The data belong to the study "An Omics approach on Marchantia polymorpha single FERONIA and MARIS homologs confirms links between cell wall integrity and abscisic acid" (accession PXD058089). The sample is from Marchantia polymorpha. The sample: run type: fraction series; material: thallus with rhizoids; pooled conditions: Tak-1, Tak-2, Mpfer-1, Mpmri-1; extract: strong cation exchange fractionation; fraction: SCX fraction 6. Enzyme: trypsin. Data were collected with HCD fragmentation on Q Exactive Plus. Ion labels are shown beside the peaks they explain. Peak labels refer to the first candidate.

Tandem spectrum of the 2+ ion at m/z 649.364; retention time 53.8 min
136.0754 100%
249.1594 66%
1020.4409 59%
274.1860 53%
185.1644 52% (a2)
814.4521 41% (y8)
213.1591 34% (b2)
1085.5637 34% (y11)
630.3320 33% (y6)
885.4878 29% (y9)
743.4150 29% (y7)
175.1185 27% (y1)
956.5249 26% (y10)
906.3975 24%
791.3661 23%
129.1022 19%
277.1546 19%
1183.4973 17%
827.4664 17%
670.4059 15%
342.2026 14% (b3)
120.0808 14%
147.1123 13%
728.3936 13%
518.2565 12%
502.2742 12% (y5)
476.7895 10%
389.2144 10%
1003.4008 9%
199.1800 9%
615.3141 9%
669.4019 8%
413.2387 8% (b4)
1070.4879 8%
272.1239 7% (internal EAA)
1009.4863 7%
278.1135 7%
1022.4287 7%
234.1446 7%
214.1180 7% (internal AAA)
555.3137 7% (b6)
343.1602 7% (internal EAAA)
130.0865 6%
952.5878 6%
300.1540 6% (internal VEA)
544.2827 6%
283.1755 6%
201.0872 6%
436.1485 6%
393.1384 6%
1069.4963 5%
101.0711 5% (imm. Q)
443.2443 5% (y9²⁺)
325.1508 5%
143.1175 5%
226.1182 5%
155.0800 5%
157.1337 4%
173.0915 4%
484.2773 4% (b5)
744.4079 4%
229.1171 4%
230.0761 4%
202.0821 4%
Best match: LVEAAAIQNAAAR (99%)
Monoisotopic mass: 1296.7150 Da
Matched intensity: 37%
Bond coverage: 8 of 12
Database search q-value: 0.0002
Order not shown by the fragments: L1-V2, N9-A12
Another precursor seems to contribute: IYNDC[+57.0215]LEDVR (2+), giving y2 274.19, b2 277.15, y3 389.21, y4 518.26, y6 791.37, y7 906.40, y8 1020.44, y9 1183.50